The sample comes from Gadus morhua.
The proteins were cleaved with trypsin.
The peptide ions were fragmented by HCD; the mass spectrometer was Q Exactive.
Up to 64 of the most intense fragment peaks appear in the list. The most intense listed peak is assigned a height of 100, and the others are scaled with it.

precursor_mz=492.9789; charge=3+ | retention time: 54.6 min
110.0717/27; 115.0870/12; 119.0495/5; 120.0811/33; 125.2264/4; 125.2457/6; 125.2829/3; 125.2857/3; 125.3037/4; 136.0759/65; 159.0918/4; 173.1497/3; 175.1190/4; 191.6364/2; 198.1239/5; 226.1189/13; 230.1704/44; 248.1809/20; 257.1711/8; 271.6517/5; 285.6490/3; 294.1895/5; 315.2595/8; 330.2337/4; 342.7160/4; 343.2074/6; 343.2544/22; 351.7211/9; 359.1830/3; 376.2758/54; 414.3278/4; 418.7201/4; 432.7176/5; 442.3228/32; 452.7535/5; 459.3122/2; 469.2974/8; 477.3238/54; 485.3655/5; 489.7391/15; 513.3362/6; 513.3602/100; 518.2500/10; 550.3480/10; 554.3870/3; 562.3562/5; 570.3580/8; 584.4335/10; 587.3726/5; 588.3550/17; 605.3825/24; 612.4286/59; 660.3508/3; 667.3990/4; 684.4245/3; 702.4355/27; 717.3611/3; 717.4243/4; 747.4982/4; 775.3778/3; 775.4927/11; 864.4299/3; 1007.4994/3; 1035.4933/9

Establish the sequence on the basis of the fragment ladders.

The 3+ precursor at m/z 492.9789 corresponds to a neutral mass of 1475.915 Da.

The y series is read from the C-terminus and starts from water plus a proton (19.018):
y1 376.2758: +357.2580 = K(+229.16)
y2 477.3238: +101.0480 = T
y3 605.3825: +128.0587 = Q
y4 702.4355: +97.0530 = P
Gap from the last y ion to MH+: 774.49 = an unread stretch

b series, reading in from the N-terminus, initial value a proton (1.007):
b1 343.2544: +342.2471 = L/I with the terminal +229.16
b2 442.3228: +99.0684 = V
b3 513.3602: +71.0374 = A
b4 612.4286: +99.0684 = V
b5 775.4927: +163.0641 = Y

Spectrum assigned to [TMT6plex]-LVAVYPQTK[TMT6plex] (calc. 1475.912 Da). These steps cannot tell L from I.

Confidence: 0.99
Peak annotations: 513.3602 is b3+; 136.0759 is Imm-Y; 612.4286 is b4+; 376.2758 is y1+; 477.3238 is y2+; 230.1704 is intact tag; 442.3228 is b2+; 702.4355 is y4+; 605.3825 is y3+; 343.2544 is b1+; 588.3550 is y3-NH3+; 226.1189 is PQ internal; 775.4927 is b5+; 584.4335 is a4+; 351.7211 is y4++; 315.2595 is a1+; 343.2074 is y4-NH3++; 587.3726 is y3-H2O+; 485.3655 is a3+; 198.1239 is PQ-CO internal; 294.1895 is y3-H2O++; 747.4982 is a5+; 342.7160 is y4-H2O++; 414.3278 is a2+; 684.4245 is y4-H2O+; 459.3122 is y2-H2O+